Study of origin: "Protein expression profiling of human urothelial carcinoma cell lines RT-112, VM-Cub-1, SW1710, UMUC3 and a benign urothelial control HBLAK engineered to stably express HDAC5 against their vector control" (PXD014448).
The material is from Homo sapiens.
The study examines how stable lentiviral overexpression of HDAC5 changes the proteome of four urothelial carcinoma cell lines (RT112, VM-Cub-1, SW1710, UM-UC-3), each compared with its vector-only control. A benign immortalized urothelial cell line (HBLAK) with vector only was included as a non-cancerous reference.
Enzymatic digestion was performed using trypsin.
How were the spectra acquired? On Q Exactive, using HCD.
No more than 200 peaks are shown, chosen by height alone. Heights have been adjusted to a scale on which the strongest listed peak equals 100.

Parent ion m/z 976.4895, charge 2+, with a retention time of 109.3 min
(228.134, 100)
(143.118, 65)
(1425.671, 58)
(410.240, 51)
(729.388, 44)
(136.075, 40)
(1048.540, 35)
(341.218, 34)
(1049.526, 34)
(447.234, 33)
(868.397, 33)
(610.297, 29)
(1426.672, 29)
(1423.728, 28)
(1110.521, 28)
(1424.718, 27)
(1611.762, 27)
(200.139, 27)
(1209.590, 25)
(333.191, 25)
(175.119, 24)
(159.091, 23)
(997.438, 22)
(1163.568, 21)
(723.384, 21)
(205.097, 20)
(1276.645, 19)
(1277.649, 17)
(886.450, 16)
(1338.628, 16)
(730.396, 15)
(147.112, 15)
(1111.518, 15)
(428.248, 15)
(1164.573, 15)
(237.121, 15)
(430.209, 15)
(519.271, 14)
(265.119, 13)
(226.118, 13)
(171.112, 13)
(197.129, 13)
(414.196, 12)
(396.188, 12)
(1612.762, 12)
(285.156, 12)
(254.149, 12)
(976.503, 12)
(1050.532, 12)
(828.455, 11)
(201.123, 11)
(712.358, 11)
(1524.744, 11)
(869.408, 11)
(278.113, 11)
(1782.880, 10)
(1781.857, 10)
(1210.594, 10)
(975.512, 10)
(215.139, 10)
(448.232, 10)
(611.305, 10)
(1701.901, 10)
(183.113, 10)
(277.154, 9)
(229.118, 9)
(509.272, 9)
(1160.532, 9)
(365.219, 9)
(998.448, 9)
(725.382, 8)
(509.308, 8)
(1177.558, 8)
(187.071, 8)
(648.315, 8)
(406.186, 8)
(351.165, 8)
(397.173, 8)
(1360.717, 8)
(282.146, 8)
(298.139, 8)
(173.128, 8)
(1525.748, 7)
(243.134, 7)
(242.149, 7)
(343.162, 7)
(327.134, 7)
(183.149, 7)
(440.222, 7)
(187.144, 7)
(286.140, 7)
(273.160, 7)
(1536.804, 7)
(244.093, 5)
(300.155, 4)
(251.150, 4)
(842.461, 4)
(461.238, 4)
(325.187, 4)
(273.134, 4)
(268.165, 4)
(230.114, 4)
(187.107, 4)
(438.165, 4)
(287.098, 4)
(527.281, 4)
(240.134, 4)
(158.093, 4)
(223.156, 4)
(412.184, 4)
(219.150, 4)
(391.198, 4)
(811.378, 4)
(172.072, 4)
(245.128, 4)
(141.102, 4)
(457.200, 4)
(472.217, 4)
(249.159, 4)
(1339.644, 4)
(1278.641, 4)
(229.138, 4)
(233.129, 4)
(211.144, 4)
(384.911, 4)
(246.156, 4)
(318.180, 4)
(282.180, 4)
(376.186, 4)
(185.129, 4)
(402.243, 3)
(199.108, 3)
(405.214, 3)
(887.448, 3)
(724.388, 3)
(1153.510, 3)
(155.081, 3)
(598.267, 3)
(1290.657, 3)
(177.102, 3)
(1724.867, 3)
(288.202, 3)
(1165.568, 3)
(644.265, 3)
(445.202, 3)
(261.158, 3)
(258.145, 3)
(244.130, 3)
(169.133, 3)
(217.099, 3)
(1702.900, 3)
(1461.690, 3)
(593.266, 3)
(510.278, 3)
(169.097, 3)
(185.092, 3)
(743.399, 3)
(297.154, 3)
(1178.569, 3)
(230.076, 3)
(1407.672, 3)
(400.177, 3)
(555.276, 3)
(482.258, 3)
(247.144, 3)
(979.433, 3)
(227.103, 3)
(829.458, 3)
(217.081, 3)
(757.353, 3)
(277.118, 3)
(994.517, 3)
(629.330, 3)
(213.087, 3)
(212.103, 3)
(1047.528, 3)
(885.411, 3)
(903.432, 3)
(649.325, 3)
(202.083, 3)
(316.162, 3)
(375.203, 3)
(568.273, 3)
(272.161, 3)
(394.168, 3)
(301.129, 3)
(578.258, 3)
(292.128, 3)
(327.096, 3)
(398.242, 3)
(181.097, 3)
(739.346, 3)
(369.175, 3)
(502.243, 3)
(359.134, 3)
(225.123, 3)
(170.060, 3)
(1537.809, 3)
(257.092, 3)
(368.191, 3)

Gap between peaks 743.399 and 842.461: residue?
With a residue mass of 99.068, valine (V) matches the gap of 99.062.

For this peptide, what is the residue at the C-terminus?
Arginine, i.e. R.

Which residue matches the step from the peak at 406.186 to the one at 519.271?
The gap comes to 113.085. The residue that fits is leucine or isoleucine (L/I), residue mass 113.084.

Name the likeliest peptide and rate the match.
(cam)-IGLSVSEVIEGYEIAC(cam)R (high, 90%)

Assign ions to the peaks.
228.134	b2
143.118	a1
1425.671	y12
410.240	b4-H2O
136.075	immonium Y
341.218	b3
868.397	y7
1426.672	y12 isotope
1110.521	y9
1611.762	y14
200.139	a2
1209.590	y10
175.119	y1
997.438	y8
1338.628	y11
1111.518	y9 isotope
428.248	b4
519.271	y4
171.112	b1
1612.762	y14 isotope
201.123	LS internal
1524.744	y13
1781.857	y16
1210.594	y10 isotope
215.139	IE-CO internal
183.113	LS-H2O internal
229.118	EV internal
998.448	y8 isotope
725.382	b7-H2O
509.308	b5-H2O
187.071	EG internal
648.315	y5
406.186	y3
282.146	IEG-H2O internal
173.128	LS-CO internal
1525.748	y13 isotope
243.134	IE internal
300.155	IEG internal
842.461	b8
187.107	SV internal
240.134	GLS-H2O internal
158.093	y1-NH3
811.378	y6
229.138	b2 isotope
185.129	IA internal
1724.867	y15
258.145	GLS internal
169.097	SV-H2O internal
743.399	b7
1407.672	y12-H2O
979.433	y8-H2O
217.081	SE internal
502.243	y4-NH3
225.123	IE-H2O internal

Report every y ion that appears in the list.
y1, y3, y4, y5, y6, y7, y8, y9, y10, y11, y12, y13, y14, y15 and y16.

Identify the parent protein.
T-complex protein 1 subunit theta (CCT8, P50990), residues 121 to 137.

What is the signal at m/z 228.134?
Ion: b2. m/z: 228.134. Corresponds to the first 2 residues (IG), charge 1+.

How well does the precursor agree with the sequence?
Taking 976.4933 as the calculated m/z, the error equals -3.9 ppm.